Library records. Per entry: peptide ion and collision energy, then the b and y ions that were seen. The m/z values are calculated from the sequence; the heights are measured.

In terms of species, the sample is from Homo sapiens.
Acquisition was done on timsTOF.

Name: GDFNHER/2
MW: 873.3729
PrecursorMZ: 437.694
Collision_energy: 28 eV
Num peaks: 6
304.16 50 y2
441.22 100 y3
555.26 50 y4
571.23 26 b5
702.33 40 y5
817.36 26 y6

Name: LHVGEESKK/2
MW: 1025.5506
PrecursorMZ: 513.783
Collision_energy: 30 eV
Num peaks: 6
251.15 100 b2
350.22 58 b3
665.33 11 b6
677.35 43 y6
776.41 67 y7
880.45 10 b8

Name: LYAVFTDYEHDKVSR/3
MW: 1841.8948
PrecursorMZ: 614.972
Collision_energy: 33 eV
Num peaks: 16
277.15 19 b2
348.19 13 b3
489.31 20 y4
517.26 31 y8^2
574.77 19 y9^2
604.34 18 y5
625.29 13 y10^2
698.83 100 y11^2
741.40 33 y6
748.36 22 y12^2
783.88 29 y13^2
865.41 21 y14^2
870.44 14 y7
1033.51 19 y8
1148.53 16 y9
1249.58 24 y10

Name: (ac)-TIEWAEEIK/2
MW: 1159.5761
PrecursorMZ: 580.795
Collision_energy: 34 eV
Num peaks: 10
260.20 17 y2
389.24 20 y3
518.28 16 y4
572.27 26 b4
589.32 19 y5
643.31 69 b5
772.35 79 b6
901.39 100 b7
904.44 17 y7
1014.48 11 b8

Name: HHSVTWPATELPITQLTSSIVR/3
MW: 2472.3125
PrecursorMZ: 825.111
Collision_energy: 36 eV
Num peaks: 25
374.68 72 b6^2
387.27 44 y3
458.72 45 b8^2
474.30 38 y4
509.25 65 b9^2
561.34 51 y5
562.27 46 b5
573.77 100 b10^2
607.86 84 y11^2
630.31 68 b11^2
662.38 85 y6
664.40 34 y12^2
678.84 55 b12^2
748.35 51 b6
775.47 54 y7
779.45 16 y14^2
863.49 16 y16^2
903.53 20 y8
916.44 31 b8
1000.52 14 b18^2
1004.57 17 y9
1117.66 46 y10
1146.53 32 b10
1214.71 65 y11
1259.62 25 b11

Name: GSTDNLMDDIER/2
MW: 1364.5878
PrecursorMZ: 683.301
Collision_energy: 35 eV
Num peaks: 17
246.11 2 b3
304.16 10 y2
361.14 11 b4
417.25 18 y3
475.18 5 b5
532.27 16 y4
588.26 11 b6
647.30 43 y5
719.30 4 b7
778.34 100 y6
834.33 3 b8
891.42 22 y7
949.36 4 b9
1005.47 12 y8
1062.44 2 b10
1120.49 7 y9
1221.54 3 y10

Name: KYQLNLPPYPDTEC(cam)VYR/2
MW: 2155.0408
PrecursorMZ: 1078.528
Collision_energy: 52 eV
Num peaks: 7
533.31 63 b4
647.35 73 b5
760.44 77 b6
827.37 61 y6
857.49 35 b7
1039.45 100 y8
1396.62 33 y11

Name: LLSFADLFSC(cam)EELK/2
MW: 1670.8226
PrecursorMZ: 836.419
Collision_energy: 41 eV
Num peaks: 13
314.21 69 b3
518.28 42 y4
647.34 64 b6
678.31 35 y5
760.42 31 b7
765.34 100 y6
907.49 8 b8
912.41 100 y7
1025.50 19 y8
1140.52 21 y9
1211.56 21 y10
1358.63 36 y11
1445.66 62 y12

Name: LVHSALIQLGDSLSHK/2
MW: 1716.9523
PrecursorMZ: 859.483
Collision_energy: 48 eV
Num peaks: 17
350.22 100 b3
371.20 60 y3
484.29 64 y4
508.29 28 b5
571.32 37 y5
621.37 43 b6
686.35 28 y6
734.46 46 b7
743.37 18 y7
856.45 39 y8
862.51 34 b8
975.60 27 b9
984.51 15 y9
1097.59 28 y10
1210.68 74 y11
1281.72 39 y12
1368.75 46 y13